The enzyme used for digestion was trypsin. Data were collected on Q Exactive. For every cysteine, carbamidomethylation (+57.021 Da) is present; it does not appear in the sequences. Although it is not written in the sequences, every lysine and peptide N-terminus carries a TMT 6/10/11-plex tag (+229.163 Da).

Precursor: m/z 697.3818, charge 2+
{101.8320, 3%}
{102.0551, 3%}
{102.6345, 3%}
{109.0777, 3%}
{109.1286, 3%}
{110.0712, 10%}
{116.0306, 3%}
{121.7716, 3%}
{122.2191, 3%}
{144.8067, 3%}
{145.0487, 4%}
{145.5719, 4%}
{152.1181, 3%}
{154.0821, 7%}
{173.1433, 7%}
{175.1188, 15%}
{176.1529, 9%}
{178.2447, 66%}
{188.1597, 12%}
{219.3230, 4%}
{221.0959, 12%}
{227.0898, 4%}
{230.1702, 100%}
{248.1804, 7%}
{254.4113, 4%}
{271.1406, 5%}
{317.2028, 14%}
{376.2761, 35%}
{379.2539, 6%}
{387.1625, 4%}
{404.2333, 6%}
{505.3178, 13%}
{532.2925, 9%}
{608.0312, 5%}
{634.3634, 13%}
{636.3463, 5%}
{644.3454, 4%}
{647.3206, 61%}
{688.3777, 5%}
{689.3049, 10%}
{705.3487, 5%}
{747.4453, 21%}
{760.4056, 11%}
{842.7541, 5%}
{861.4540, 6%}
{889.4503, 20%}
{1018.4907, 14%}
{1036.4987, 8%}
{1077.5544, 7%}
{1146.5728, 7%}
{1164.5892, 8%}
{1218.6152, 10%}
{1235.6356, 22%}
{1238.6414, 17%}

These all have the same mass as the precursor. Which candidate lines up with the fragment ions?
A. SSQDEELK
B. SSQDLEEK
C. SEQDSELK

B, peptide SSQDLEEK. Count of matched b and y ions: 8 for A, 12 for B and 4 for C.

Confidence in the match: very high, 99%
Ion assignments: y1 at 376.2761, y2 at 505.3178, y3 at 634.3634, y4 at 747.4453, y7 at 1077.5544, b1 at 317.2028, b2 at 404.2333, b3 at 532.2925, b4 at 647.3206, b5 at 760.4056, b6 at 889.4503, b7 at 1018.4907, a6 at 861.4540, precursor-H2O(2+) at 688.3777, imm(E) at 102.0551, cleaved tag at 230.1702